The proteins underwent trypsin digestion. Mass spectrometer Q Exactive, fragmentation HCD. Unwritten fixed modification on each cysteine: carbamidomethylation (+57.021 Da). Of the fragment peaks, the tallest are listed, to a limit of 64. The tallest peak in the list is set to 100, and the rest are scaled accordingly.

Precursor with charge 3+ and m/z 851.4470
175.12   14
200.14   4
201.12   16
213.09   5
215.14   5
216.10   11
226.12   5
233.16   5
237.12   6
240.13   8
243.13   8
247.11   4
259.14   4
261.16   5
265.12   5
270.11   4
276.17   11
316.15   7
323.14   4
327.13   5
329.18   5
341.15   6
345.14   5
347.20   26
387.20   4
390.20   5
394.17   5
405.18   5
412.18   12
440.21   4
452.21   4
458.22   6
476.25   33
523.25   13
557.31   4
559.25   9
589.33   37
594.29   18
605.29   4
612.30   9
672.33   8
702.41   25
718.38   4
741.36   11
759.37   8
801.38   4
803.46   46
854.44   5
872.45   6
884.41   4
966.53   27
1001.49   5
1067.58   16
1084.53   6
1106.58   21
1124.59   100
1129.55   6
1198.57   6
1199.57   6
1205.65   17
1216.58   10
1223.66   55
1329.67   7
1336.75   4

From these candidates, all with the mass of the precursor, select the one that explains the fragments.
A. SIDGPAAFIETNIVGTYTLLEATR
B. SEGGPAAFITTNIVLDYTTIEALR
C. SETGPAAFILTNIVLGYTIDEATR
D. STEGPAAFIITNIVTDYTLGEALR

A, which is SIDGPAAFIETNIVGTYTLLEATR. Matched b and y fragment ions: 20 for A, 4 for B, 4 for C and 1 for D.

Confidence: secure
Fragment ions:
- y10, 1124.59
- y11, 1223.66
- y7, 803.46
- y5, 589.33
- y4, 476.25
- y8, 966.53
- y3, 347.20
- y6, 702.41
- y10-H2O, 1106.58
- b7-H2O, 594.29
- y11-H2O, 1205.65
- b2, 201.12
- y9, 1067.58
- y1, 175.12
- b6-H2O, 523.25
- y2, 276.17
- b8-H2O, 741.36
- int TN, 216.10
- b12, 1216.58
- b7, 612.30
- int PAA, 240.13
- b8, 759.37
- int IE, 243.13
- b13, 1329.67
- b3, 316.15
- int TY-CO, 237.12
- b12-H2O M+1, 1199.57
- b12-H2O, 1198.57
- b11-H2O, 1084.53
- b9, 872.45
- int IETN, 458.22
- int DGPA, 341.15
- int FI-CO, 233.16
- int ETN-H2O, 327.13
- int TNI, 329.18
- int FI, 261.16
- b9-H2O, 854.44
- int GPA, 226.12
- b10, 1001.49
- int FIE, 390.20
- int TL, 215.14
- int TY, 265.12
- int ETN, 345.14
- y2-NH3, 259.14
- int TY-H2O, 247.11
- int PAAF, 387.20
- int DGP, 270.11
- y12, 1336.75
- b5-H2O, 452.21